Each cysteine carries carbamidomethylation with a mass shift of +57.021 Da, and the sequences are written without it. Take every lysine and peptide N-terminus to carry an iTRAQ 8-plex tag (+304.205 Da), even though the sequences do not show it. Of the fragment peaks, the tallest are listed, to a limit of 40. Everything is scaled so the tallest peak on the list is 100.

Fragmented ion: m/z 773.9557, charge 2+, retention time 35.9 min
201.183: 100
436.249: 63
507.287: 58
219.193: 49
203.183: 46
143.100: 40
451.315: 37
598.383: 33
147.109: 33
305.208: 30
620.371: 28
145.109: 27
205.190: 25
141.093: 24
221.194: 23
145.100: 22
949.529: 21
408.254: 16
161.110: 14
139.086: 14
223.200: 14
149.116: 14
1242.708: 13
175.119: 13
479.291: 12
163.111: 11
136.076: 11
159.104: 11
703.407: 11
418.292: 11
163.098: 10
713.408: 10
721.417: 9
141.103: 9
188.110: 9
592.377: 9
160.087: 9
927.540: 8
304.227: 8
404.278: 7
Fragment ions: 305.208 [intact tag] | 408.254 [a1] | 436.249 [b1] | 451.315 [y1] | 479.291 [a2] | 507.287 [b2] | 592.377 [a3] | 598.383 [y2] | 620.371 [b3] | 703.407 [b4-H2O] | 713.408 [y3] | 721.417 [b4] | 927.540 [y5] | 949.529 [b6]
Proposed sequence: MAITLDFK, 99%
PTMs: only the fixed ones
Chemical formula: C57[13C]14H119N15[15N]2O18S
Theoretical neutral mass: 1545.9050 Da
Error: -5.3 ppm
Backbone bonds with an ion: 7 of 7
Order not fixed by the main ion series: none

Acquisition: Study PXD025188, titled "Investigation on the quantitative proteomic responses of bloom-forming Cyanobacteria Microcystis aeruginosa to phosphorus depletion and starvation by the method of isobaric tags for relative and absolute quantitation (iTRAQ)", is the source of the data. The origin of the sample is Microcystis aeruginosa. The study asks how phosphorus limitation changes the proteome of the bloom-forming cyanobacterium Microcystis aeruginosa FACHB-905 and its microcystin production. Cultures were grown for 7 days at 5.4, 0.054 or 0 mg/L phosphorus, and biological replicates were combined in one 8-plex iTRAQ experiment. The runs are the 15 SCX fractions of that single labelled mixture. Sample conditions: strain: FACHB-905; material: cells; medium: BG-11 with varied phosphorus; time: 7 days; mixed conditions: phosphorus 5.4 mg/L (2 replicates), 0.054 mg/L (3 replicates), 0 mg/L (3 replicates); fraction: SCX fraction 6. The enzyme used for digestion was trypsin. Data were collected with HCD fragmentation on Q Exactive HF.